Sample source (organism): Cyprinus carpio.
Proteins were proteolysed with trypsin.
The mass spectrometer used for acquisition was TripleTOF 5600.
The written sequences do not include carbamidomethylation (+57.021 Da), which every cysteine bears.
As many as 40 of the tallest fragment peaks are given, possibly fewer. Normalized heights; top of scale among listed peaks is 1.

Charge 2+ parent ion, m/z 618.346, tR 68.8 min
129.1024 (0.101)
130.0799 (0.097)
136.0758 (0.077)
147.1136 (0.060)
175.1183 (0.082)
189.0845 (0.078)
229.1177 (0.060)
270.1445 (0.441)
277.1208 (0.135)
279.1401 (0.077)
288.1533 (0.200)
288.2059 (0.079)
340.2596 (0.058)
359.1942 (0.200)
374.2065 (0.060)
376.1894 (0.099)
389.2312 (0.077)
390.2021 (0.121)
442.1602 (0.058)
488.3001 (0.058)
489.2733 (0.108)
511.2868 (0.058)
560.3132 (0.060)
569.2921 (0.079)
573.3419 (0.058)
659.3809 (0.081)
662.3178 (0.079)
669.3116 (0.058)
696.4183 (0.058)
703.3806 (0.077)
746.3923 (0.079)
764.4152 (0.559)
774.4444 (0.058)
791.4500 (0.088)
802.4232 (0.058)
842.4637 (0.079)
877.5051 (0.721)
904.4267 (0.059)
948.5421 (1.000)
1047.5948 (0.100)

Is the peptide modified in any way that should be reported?
Negative.

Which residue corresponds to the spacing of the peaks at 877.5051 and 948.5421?
A gap of 71.0370 fits alanine (A), residue mass 71.0371.

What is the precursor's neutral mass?
With 1.00728 as the proton mass, (m/z − 1.00728) × 2 = 1234.677 Da.

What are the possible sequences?
STVAIFEVLEK
Estimated probability: 0.99

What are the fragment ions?
129.1024 -> y1-H2O; 147.1136 -> y1; 189.0845 -> b2; 229.1177 -> EV internal; 270.1445 -> b3-H2O; 288.1533 -> b3; 359.1942 -> b4; 374.2065 -> y6-NH3(2+); 390.2021 -> IFE internal; 488.3001 -> y4; 764.4152 -> y6; 877.5051 -> y7; 948.5421 -> y8; 1047.5948 -> y9

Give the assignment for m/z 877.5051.
Ion y7 is the peak at m/z 877.5051: the last 7 residues (IFEVLEK), charge 1+.

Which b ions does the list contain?
b2, b3 and b4.

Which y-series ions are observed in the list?
y1, y4, y6, y7, y8 and y9.